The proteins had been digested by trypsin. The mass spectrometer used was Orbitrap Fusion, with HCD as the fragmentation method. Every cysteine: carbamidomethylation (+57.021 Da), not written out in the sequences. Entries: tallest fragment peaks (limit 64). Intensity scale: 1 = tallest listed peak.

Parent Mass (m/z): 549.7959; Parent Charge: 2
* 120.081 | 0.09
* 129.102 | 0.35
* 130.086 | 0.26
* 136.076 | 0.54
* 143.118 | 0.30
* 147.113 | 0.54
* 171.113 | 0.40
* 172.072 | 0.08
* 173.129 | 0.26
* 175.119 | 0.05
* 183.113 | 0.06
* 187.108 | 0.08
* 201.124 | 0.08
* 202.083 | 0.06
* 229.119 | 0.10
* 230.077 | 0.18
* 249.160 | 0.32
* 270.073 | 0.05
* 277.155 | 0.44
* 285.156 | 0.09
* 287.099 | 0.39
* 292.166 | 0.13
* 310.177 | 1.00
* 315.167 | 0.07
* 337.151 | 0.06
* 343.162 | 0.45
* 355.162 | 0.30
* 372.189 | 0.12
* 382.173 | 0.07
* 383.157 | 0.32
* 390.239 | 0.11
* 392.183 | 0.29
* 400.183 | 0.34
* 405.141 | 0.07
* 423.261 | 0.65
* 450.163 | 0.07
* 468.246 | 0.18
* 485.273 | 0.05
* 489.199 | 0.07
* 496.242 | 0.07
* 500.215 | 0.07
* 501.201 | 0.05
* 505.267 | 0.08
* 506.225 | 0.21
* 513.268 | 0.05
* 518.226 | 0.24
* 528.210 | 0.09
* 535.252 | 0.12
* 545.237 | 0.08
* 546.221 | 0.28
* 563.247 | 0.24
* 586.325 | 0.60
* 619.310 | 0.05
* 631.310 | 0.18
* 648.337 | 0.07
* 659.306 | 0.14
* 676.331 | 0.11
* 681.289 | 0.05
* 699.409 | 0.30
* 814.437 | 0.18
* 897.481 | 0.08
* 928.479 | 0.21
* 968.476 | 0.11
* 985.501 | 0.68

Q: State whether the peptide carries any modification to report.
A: The answer is no.

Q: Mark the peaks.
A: 129.102 = y1-H2O; 130.086 = y1-NH3; 136.076 = imm. Y; 143.118 = a2; 147.113 = y1; 171.113 = b2; 172.072 = int GN; 201.124 = int DL-CO; 202.083 = int ND-CO; 229.119 = int DL; 230.077 = int ND; 249.160 = int LY-CO; 277.155 = int LY; 285.156 = b3; 287.099 = int GND; 292.166 = y2-H2O; 310.177 = y2; 343.162 = int NDL; 372.189 = a4; 382.173 = b4-H2O; 383.157 = b4-NH3; 390.239 = int LYL; 392.183 = int DLY; 400.183 = b4; 423.261 = y3; 485.273 = a5; 496.242 = b5-NH3; 505.267 = int DLYL; 506.225 = int NDLY; 513.268 = b5; 586.325 = y4; 648.337 = a6; 659.306 = b6-NH3; 676.331 = b6; 699.409 = y5; 814.437 = y6; 928.479 = y7; 968.476 = y8-NH3; 985.501 = y8

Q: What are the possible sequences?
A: LGNDLYLYK
ID confidence: firm, 99%
Next best: none